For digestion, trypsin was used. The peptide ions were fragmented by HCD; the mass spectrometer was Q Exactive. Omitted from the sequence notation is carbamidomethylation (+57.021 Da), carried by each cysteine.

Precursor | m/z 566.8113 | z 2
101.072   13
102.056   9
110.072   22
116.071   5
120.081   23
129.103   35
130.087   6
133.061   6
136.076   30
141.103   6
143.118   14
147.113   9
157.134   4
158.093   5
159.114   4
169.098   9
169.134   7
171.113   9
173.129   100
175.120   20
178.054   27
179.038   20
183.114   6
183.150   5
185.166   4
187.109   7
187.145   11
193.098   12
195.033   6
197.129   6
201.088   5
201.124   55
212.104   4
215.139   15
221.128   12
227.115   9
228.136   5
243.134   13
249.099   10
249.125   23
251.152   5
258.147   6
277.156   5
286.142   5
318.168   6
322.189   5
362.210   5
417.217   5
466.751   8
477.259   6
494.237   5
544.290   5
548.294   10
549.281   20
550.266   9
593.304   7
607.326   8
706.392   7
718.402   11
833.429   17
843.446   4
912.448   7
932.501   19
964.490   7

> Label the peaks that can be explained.
110.072 [H immonium] | 173.129 [a2] | 183.114 [b2-H2O] | 201.124 [b2] | 227.115 [y2] | 286.142 [internal DGI] | 322.189 [y3-H2O] | 417.217 [y8(2+)] | 466.751 [y9(2+)] | 477.259 [y4] | 548.294 [y5] | 718.402 [y7] | 833.429 [y8] | 932.501 [y9]

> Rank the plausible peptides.
TVVDGIAHIHA, 0.99

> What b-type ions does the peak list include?
b2.